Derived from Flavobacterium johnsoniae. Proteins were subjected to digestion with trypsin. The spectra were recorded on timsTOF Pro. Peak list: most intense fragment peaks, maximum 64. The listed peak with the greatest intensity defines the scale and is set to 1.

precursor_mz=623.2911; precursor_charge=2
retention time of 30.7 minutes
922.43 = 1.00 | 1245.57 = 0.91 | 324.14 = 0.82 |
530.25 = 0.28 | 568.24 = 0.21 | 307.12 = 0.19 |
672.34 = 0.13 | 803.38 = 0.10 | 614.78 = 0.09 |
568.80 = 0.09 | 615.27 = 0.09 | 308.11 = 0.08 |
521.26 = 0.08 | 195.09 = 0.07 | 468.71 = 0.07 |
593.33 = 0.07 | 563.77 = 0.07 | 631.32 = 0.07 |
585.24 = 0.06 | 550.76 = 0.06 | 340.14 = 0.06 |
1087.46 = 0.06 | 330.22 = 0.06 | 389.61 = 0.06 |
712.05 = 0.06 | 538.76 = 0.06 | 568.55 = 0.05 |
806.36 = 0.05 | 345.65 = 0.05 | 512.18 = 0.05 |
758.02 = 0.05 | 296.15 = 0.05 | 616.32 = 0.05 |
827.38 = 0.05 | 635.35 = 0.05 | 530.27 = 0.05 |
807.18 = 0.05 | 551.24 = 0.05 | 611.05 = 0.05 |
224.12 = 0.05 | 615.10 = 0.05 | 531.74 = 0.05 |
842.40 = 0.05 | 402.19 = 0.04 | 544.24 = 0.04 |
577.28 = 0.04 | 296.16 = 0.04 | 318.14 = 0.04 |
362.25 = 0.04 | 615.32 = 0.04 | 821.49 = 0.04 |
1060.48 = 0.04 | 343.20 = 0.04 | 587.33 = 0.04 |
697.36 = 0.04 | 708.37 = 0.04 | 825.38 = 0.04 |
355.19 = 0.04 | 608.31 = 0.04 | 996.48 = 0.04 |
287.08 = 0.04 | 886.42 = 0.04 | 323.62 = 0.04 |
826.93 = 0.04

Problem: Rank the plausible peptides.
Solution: WHPEKPYGMT
Est. probability: 99%

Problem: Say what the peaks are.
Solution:
a2 296.15
int(PYG) 318.14
b2 324.14
y9(2+) 530.25
y5 568.24
prec-NH3(2+) 614.78
int(PEKPYG) 672.34
y7 825.38
y8 922.43
prec 1245.57

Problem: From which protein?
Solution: GldK (gldK, Q5EGM5), residues 34 to 43; it is shared, with other genes numbering 1.

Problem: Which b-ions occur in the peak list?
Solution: b2.

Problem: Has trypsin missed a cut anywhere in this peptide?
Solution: Missed cleavages: none.

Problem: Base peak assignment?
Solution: The identity of the m/z 922.43 peak is y8: the last 8 residues (PEKPYGMT), charge 1+.